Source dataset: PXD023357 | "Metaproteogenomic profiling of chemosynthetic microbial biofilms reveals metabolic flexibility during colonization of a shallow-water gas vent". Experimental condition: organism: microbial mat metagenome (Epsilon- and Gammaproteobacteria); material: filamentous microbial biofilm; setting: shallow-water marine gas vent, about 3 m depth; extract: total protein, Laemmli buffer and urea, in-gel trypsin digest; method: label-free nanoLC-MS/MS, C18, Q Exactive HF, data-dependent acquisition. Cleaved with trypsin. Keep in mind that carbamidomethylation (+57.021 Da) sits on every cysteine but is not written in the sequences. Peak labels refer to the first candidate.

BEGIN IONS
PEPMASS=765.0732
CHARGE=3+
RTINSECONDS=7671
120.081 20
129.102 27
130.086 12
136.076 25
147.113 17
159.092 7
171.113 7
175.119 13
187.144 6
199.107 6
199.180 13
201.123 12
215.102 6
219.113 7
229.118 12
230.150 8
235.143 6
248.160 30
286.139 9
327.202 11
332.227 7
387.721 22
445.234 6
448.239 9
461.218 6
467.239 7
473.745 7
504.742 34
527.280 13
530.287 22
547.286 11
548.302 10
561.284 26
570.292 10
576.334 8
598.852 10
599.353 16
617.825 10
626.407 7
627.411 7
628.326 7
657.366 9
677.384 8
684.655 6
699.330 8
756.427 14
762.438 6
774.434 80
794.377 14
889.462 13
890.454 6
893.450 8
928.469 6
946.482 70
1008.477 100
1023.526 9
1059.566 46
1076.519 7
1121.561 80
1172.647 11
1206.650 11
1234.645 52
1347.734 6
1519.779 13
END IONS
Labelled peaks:
- 147.11: y1
- 248.16: y2
- 448.24: y4
- 576.33: y5
- 677.38: y6
- 774.43: y7
- 387.72: y7²⁺
- 889.46: y8
- 445.23: y8²⁺
- 946.48: y9
- 473.75: y9²⁺
- 1059.57: y10
- 530.29: y10²⁺
- 1172.65: y11
- 467.24: b3
- 794.38: b6
- 893.45: b7
- 1008.48: b8
- 504.74: b8²⁺
- 1121.56: b9
- 561.28: b9²⁺
- 1234.65: b10
- 617.83: b10²⁺
- 1347.73: b11
- 1519.78: b13
- 1023.53: b18²⁺
- 129.10: y1-H2O
- 130.09: y1-NH3
- 230.15: y2-H2O
- 756.43: y7-H2O
- 928.47: y9-H2O
- 1206.65: a10
- 171.11: internal LG
- 199.11: internal PT
- 201.12: internal EV-CO
- 215.10: internal VD
- 229.12: internal EV
- 286.14: internal LGD
- 327.20: internal PTK
- 527.28: internal PTKAE
- 628.33: internal PTKAET
- 120.08: immonium F
- 136.08: immonium Y
Plausible peptides: {"YFRPTEVDLLLGDPTKAETK": "99%"}
Calculated monoisotopic mass: 2292.2002 Da
Bonds covered: 14 of 19
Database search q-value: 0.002
Order not shown by the fragments: Y1-R3, P4-E6, A17-E18